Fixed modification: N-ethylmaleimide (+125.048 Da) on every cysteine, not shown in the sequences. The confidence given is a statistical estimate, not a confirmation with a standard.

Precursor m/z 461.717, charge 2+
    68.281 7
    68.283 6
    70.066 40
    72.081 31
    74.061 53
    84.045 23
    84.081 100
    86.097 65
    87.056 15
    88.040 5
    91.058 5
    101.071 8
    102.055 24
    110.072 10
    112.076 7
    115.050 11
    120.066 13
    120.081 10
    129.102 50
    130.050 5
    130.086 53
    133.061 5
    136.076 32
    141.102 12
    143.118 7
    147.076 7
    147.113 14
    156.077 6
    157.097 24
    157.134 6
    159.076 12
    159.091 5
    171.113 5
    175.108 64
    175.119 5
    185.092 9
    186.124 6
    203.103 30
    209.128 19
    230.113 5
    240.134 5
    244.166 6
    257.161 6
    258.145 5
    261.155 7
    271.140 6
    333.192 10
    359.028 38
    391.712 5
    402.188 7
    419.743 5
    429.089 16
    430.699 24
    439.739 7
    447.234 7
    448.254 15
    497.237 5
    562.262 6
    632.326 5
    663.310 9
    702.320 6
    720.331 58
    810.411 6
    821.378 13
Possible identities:
- TTGTDNWK (99%)
Calculated mass: 921.4192 Da | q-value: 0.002 | Protein's organism: Caenorhabditis elegans | Precursor neutral mass: 921.419 Da | Specificity: one end was not made by the enzyme | Order not shown by the fragments: none
Identified fragments:
imm. K-NH3 84.081
a2 175.108
y6 720.331
a1 74.061
y1-NH3 130.086
y1-H2O 129.102
b2 203.103
imm. N 87.056
y1 147.113
y7 821.378
y2 333.192
b2-H2O 185.092
y5 663.310
y7-H2O++ 402.188
y3 447.234
y6-H2O 702.320
y4 562.262
imm. D 88.040
imm. W 159.091

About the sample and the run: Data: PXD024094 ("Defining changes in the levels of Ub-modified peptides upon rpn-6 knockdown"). Source organism: Caenorhabditis elegans. Sample details: material: whole worms; genotype: wild type; time: day 5 of adulthood; extract: diGly (K-ε-GG) peptide enrichment; treatment: rpn-6 RNAi. The digesting enzyme was trypsin. Instrument used: Q Exactive HF. Fragmentation used: HCD.